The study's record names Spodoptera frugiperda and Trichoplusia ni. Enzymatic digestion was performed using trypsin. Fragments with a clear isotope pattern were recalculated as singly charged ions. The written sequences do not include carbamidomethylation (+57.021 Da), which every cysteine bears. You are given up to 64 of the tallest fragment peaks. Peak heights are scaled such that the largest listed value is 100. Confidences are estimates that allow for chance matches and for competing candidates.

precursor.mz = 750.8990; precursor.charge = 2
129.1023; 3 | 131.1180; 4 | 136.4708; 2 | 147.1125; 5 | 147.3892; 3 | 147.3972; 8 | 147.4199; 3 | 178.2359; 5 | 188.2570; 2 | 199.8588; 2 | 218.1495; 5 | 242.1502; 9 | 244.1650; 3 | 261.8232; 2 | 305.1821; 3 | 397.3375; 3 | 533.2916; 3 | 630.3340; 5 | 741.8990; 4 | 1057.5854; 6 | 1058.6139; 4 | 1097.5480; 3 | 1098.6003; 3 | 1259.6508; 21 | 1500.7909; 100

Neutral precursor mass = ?
1499.783 Da = 2 × (m/z − 1.00728).

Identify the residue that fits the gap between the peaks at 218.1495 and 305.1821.
With a residue mass of 87.0320, serine (S) matches the gap of 87.0326.

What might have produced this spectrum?
LQSDGPKIEEVSAK, 99%

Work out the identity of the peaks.
y1-H2O+	129.1023
y1+	147.1125
y2+	218.1495
b2+	242.1502
y3+	305.1821
y5+	533.2916
y12++	630.3340
p-H2O++	741.8990
y10+	1057.5854
b10+	1097.5480
y12+	1259.6508
p+	1500.7909

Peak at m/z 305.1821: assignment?
At m/z 305.1821: y3+, corresponding to the last 3 residues (SAK), charge 1+.

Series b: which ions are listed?
b2 and b10.